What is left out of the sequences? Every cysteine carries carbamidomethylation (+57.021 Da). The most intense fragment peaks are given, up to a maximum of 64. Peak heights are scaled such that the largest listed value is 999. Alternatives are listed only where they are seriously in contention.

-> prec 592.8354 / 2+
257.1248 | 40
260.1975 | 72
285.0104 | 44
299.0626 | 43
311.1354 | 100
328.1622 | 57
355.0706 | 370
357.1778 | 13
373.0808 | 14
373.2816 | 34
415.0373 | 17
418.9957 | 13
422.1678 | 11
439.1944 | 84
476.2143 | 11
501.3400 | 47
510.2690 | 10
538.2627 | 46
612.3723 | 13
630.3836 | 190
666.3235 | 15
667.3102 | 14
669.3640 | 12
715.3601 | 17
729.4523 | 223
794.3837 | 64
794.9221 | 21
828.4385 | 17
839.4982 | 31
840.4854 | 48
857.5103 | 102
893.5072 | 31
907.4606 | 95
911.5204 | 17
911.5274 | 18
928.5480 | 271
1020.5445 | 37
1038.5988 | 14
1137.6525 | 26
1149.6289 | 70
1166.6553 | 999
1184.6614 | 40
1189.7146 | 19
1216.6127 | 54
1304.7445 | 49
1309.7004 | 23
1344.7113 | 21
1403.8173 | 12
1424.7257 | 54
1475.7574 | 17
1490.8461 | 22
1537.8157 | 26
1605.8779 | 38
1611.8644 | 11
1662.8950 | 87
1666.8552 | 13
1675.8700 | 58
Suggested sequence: QQAQVEQILK 99%
Calculated monoisotopic mass: 1183.6561 Da
Matched intensity: 43%
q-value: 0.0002
Protein: Alanine--tRNA ligase (alaS, A0A7H8UDQ4)
Species: Enterobacter cloacae
Neutral mass: 1183.656 Da
Peak labels:
257.1248 | 40 <b2>
260.1975 | 72 <y2>
285.0104 | 44 <?>
299.0626 | 43 <?>
311.1354 | 100 <b3-NH3>
328.1622 | 57 <b3>
355.0706 | 370 <?>
357.1778 | 13 <int(QVE)>
373.0808 | 14 <?>
373.2816 | 34 <y3>
415.0373 | 17 <?>
418.9957 | 13 <?>
422.1678 | 11 <?>
439.1944 | 84 <b4-NH3>
476.2143 | 11 <?>
501.3400 | 47 <y4>
510.2690 | 10 <?>
538.2627 | 46 <b5-NH3>
612.3723 | 13 <y5-H2O>
630.3836 | 190 <y5>
666.3235 | 15 <b6-H2O>
667.3102 | 14 <b6-NH3>
669.3640 | 12 <?>
715.3601 | 17 <?>
729.4523 | 223 <y6>
794.3837 | 64 <b7-H2O>
794.9221 | 21 <?>
828.4385 | 17 <?>
839.4982 | 31 <y7-H2O>
840.4854 | 48 <y7-NH3>
857.5103 | 102 <y7>
893.5072 | 31 <?>
907.4606 | 95 <b8-H2O>
911.5204 | 17 <y8-NH3>
911.5274 | 18 <?>
928.5480 | 271 <y8>
1020.5445 | 37 <b9-H2O>
1038.5988 | 14 <y9-H2O>
1137.6525 | 26 <?>
1149.6289 | 70 <?>
1166.6553 | 999 <?>
1184.6614 | 40 <precursor>
1189.7146 | 19 <?>
1216.6127 | 54 <?>
1304.7445 | 49 <?>
1309.7004 | 23 <?>
1344.7113 | 21 <?>
1403.8173 | 12 <?>
1424.7257 | 54 <?>
1475.7574 | 17 <?>
1490.8461 | 22 <?>
1537.8157 | 26 <?>
1605.8779 | 38 <?>
1611.8644 | 11 <?>
1662.8950 | 87 <?>
1666.8552 | 13 <?>
1675.8700 | 58 <?>

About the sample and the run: The sample is from Enterobacter cloacae. Experimental condition: strain: ATCC 23355; material: cell lysate; extract: streptavidin enrichment of click-labelled proteins. Digestion protease: trypsin. These spectra were measured on Q Exactive Plus. Peaks come from MaxQuant's processed lists, in which most multiply charged fragments are given as 1+.